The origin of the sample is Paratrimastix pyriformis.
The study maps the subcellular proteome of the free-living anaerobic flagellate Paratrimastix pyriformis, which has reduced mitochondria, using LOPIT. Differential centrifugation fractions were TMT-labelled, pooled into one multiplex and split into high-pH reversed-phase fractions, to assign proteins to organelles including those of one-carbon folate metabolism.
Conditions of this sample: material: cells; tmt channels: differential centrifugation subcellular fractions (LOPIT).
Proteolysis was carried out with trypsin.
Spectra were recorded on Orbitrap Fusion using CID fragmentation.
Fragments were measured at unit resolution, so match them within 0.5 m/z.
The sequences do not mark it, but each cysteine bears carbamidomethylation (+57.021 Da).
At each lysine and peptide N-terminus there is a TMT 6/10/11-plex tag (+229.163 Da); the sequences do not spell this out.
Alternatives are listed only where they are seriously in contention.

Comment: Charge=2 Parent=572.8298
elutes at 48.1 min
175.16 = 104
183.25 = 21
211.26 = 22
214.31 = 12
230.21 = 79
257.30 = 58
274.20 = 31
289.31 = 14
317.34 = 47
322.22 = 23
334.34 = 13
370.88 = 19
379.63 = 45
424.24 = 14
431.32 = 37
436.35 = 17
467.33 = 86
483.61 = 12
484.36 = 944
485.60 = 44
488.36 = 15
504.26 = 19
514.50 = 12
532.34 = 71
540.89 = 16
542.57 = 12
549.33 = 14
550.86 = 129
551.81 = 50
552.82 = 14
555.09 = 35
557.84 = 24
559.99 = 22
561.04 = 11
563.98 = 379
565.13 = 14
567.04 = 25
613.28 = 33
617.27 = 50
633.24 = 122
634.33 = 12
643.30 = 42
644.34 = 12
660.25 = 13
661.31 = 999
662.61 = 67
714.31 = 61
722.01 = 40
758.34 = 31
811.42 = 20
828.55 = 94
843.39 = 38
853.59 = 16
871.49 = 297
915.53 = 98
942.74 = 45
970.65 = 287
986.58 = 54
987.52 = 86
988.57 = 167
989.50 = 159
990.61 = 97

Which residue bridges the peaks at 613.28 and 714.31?
A difference of 101.03 is observed; it matches threonine (T), residue mass 101.05.

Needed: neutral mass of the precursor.
Neutral mass: 1143.645 Da; formula: (m/z − 1.00728) × 2.

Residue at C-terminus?
Arginine, symbol R.

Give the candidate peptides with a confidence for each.
SNTEPIVR - 0.99

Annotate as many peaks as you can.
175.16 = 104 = y1
183.25 = 21 = n/a
211.26 = 22 = n/a
214.31 = 12 = n/a
230.21 = 79 = n/a
257.30 = 58 = y2-NH3
274.20 = 31 = y2
289.31 = 14 = n/a
317.34 = 47 = b1
322.22 = 23 = n/a
334.34 = 13 = n/a
370.88 = 19 = n/a
379.63 = 45 = n/a
424.24 = 14 = n/a
431.32 = 37 = b2
436.35 = 17 = n/a
467.33 = 86 = y4-NH3
483.61 = 12 = n/a
484.36 = 944 = y4
485.60 = 44 = n/a
488.36 = 15 = n/a
504.26 = 19 = n/a
514.50 = 12 = n/a
532.34 = 71 = b3
540.89 = 16 = n/a
542.57 = 12 = n/a
549.33 = 14 = n/a
550.86 = 129 = n/a
551.81 = 50 = n/a
552.82 = 14 = n/a
555.09 = 35 = n/a
557.84 = 24 = n/a
559.99 = 22 = n/a
561.04 = 11 = n/a
563.98 = 379 = precursor-H2O 2+
565.13 = 14 = n/a
567.04 = 25 = n/a
613.28 = 33 = y5
617.27 = 50 = n/a
633.24 = 122 = n/a
634.33 = 12 = n/a
643.30 = 42 = b4-H2O
644.34 = 12 = n/a
660.25 = 13 = n/a
661.31 = 999 = b4
662.61 = 67 = n/a
714.31 = 61 = y6
722.01 = 40 = n/a
758.34 = 31 = b5
811.42 = 20 = y7-NH3
828.55 = 94 = y7
843.39 = 38 = n/a
853.59 = 16 = n/a
871.49 = 297 = b6
915.53 = 98 = n/a
942.74 = 45 = n/a
970.65 = 287 = b7
986.58 = 54 = n/a
987.52 = 86 = n/a
988.57 = 167 = n/a
989.50 = 159 = n/a
990.61 = 97 = n/a